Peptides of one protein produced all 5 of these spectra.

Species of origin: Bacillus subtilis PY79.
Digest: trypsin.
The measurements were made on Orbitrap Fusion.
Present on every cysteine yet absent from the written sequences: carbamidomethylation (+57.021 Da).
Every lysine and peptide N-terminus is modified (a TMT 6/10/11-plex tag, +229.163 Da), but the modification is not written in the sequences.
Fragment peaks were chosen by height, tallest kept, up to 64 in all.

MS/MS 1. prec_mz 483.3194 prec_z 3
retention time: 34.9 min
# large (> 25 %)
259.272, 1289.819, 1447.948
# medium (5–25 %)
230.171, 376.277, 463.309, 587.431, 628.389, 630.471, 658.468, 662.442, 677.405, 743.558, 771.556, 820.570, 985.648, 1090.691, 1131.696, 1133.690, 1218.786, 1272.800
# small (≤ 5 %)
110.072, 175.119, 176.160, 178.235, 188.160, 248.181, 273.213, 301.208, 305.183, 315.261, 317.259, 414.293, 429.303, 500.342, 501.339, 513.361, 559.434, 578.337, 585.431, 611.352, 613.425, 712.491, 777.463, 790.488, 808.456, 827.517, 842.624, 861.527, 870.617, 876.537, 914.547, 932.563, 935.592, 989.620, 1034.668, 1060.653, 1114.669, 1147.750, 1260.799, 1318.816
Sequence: KAIVDSK - 99%
Annotated peaks: {"cleaved tag": 230.17, "y1": 376.28, "y2": 463.31, "a1": 559.43, "y3": 578.34, "b1": 587.43, "a2": 630.47, "b2": 658.47, "y4": 677.41, "a3": 743.56, "b3": 771.56, "y5": 790.49, "a4": 842.62, "y6": 861.53, "b4": 870.62, "b5": 985.65, "parent": 1447.95}

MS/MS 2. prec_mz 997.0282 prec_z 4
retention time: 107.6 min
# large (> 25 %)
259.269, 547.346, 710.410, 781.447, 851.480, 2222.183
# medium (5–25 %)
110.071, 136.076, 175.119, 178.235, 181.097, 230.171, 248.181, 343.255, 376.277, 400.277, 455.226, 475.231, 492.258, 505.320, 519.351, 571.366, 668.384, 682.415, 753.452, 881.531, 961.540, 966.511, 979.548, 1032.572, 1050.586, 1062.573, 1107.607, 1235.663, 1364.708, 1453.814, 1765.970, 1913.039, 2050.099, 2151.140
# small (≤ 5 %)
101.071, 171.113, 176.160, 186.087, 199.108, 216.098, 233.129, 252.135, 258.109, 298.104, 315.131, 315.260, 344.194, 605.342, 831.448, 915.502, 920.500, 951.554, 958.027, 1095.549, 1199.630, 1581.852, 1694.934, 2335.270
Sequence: LGFYAPTAGQEASQIATHFALEKEDFVLPGYR - 99%
Annotated peaks: {"imm Q": 101.07, "imm H": 110.07, "imm Y": 136.08, "internal PT-CO": 171.11, "y1": 175.12, "internal PT-H2O": 181.10, "internal GQ": 186.09, "internal PT": 199.11, "internal SQ": 216.10, "cleaved tag": 230.17, "internal QE": 258.11, "internal GQE": 315.13, "a1": 315.26, "b1": 343.26, "y6-NH3++": 344.19, "b2": 400.28, "internal PTAGQ": 455.23, "y4-NH3": 475.23, "y4": 492.26, "a3": 519.35, "b3": 547.35, "y5": 605.34, "a4": 682.42, "b4": 710.41, "a5": 753.45, "b5": 781.45, "y7": 851.48, "a7": 951.55, "b7-H2O": 961.54, "y8": 966.51, "b7": 979.55, "b8-H2O": 1032.57, "b8": 1050.59, "y9": 1095.55, "b9": 1107.61, "b10": 1235.66, "b11": 1364.71, "y11": 1581.85, "y12": 1694.93, "y13": 1765.97, "y14": 1913.04, "y15": 2050.10, "y16": 2151.14, "y17": 2222.18, "y18": 2335.27}

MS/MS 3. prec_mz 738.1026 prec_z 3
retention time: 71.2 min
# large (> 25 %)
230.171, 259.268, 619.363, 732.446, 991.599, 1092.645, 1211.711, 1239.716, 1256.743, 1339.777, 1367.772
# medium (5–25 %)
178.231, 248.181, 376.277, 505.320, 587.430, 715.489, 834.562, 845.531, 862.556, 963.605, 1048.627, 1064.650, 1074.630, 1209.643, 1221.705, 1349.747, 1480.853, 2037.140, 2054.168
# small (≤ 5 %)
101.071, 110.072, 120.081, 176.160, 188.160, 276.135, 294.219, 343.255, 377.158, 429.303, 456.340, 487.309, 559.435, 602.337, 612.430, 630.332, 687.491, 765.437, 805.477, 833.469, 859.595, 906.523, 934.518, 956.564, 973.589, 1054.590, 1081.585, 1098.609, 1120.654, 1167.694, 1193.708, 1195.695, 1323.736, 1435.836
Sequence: KQFETFQILNEK - 99%
Annotated peaks: {"imm Q": 101.07, "imm F": 120.08, "cleaved tag": 230.17, "internal QF": 276.14, "b1++": 294.22, "y1": 376.28, "y2-H2O": 487.31, "y2": 505.32, "a1": 559.44, "b1": 587.43, "y3-NH3": 602.34, "y3": 619.36, "a2": 687.49, "b2": 715.49, "y4": 732.45, "a3": 834.56, "y5": 845.53, "b3": 862.56, "y6-NH3": 956.56, "a4": 963.61, "y6": 973.59, "b4": 991.60, "a5": 1064.65, "b5-H2O": 1074.63, "b5": 1092.65, "y7": 1120.65, "y8": 1221.71, "b6": 1239.72, "a7": 1339.78, "b7": 1367.77, "b8": 1480.85}

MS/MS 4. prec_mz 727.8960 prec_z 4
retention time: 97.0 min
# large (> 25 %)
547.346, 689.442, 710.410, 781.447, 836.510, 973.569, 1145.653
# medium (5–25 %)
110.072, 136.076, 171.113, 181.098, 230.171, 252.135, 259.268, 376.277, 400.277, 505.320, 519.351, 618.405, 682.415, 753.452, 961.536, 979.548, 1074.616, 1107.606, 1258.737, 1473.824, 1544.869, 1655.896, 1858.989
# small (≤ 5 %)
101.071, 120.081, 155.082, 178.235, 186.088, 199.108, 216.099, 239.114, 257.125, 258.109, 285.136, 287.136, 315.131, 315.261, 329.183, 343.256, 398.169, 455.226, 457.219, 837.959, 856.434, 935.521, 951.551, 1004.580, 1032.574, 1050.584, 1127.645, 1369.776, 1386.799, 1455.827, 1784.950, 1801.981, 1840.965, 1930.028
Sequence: LGFYAPTAGQEASQIATHFALEK - 99%
Annotated peaks: {"imm Q": 101.07, "imm H": 110.07, "imm F": 120.08, "imm Y": 136.08, "internal PT-CO": 171.11, "internal PT-H2O": 181.10, "internal GQ": 186.09, "internal PT": 199.11, "internal SQ": 216.10, "cleaved tag": 230.17, "internal TH": 239.11, "internal AGQ": 257.13, "internal QE": 258.11, "internal HF": 285.14, "internal ASQ": 287.14, "internal GQE": 315.13, "a1": 315.26, "internal SQI": 329.18, "b1": 343.26, "y1": 376.28, "b2": 400.28, "internal PTAGQ": 455.23, "internal ATHF": 457.22, "y2": 505.32, "a3": 519.35, "b3": 547.35, "y3": 618.41, "a4": 682.42, "y4": 689.44, "b4": 710.41, "a5": 753.45, "b5": 781.45, "y5": 836.51, "a7": 951.55, "b7-H2O": 961.54, "y6": 973.57, "b7": 979.55, "b8-H2O": 1032.57, "b8": 1050.58, "y7": 1074.62, "b9": 1107.61, "y8-H2O": 1127.65, "y8": 1145.65, "y9": 1258.74, "y10-NH3": 1369.78, "y10": 1386.80, "y11-H2O": 1455.83, "y11": 1473.82, "y12": 1544.87, "y13-H2O": 1655.90, "y14-NH3": 1784.95, "y14": 1801.98, "y15": 1858.99, "y16": 1930.03}

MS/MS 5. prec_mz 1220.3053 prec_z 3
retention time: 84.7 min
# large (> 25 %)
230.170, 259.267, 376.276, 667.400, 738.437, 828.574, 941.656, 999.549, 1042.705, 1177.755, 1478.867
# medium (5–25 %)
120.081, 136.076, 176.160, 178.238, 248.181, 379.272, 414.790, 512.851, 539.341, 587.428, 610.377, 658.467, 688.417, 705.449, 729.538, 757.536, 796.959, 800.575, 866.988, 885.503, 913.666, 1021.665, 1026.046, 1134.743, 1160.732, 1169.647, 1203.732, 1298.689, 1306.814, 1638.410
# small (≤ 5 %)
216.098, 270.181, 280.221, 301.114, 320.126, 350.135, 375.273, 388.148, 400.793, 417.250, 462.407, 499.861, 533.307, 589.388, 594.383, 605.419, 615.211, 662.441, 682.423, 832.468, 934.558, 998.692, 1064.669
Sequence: KAVAITYTGDGGASQGDFYEGINFAGAYK - 99%
Annotated peaks: {"imm F": 120.08, "imm Y": 136.08, "internal SQ": 216.10, "cleaved tag": 230.17, "internal QGD": 301.11, "internal GDF": 320.13, "internal YEG": 350.14, "y1": 376.28, "b3++": 379.27, "internal SQGD": 388.15, "b4++": 414.79, "b6-H2O++": 512.85, "y2": 539.34, "b1": 587.43, "b7-H2O++": 594.38, "y3": 610.38, "b2": 658.47, "y4": 667.40, "b9++": 682.42, "a3": 729.54, "y5": 738.44, "b3": 757.54, "b12++": 796.96, "a4": 800.58, "b4": 828.57, "b14-H2O++": 866.99, "y6": 885.50, "a5": 913.67, "b5": 941.66, "y7": 999.55, "b17++": 1026.05, "b6": 1042.71, "y9": 1169.65, "y10": 1298.69, "b8": 1306.81, "b10": 1478.87}

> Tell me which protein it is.
Pyruvate dehydrogenase E1 component subunit alpha (pdhA, P21881).

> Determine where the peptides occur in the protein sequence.
KAIVDSK (7-13), KQFETFQILNEK (21-32), LGFYAPTAGQEASQIATHFALEK (75-97), LGFYAPTAGQEASQIATHFALEKEDFVLPGYR (75-106), KAVAITYTGDGGASQGDFYEGINFAGAYK (167-195).

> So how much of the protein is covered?
Residues covered: 80; residues in the protein: 371; coverage: 22%.